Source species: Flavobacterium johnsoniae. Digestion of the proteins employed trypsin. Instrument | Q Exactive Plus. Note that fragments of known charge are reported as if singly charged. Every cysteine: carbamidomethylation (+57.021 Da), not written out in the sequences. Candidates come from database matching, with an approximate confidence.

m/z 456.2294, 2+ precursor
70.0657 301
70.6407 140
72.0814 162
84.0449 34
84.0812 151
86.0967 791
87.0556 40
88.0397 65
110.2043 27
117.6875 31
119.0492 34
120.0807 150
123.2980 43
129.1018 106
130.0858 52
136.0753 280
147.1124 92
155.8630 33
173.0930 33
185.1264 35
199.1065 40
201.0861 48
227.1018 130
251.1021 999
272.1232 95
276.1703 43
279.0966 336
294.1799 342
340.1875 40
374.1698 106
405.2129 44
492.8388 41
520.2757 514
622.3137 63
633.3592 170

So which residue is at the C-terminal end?
K, that is, lysine.

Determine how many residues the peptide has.
A total of 7 residues.

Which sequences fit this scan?
DYLPEFK
Estimated confidence: 0.95

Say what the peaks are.
m/z 70.07: Imm-P
m/z 84.04: Imm-E-H2O
m/z 84.08: Imm-K-NH3
m/z 86.10: Imm-L/I
m/z 88.04: a1+
m/z 120.08: Imm-F
m/z 129.10: y1-H2O+
m/z 130.09: y1-NH3+
m/z 136.08: Imm-Y
m/z 147.11: y1+
m/z 199.11: internal-PE-CO
m/z 227.10: internal-PE
m/z 251.10: a2+
m/z 276.17: y2-H2O+
m/z 279.10: b2+
m/z 294.18: y2+
m/z 340.19: internal-LPE
m/z 374.17: b3-H2O+
m/z 405.21: y3-H2O+
m/z 520.28: y4+
m/z 633.36: y5+

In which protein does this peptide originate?
Beta-lactamase peptidase family S12 (Fjoh_0467, A5FMR5), residues 110 to 116.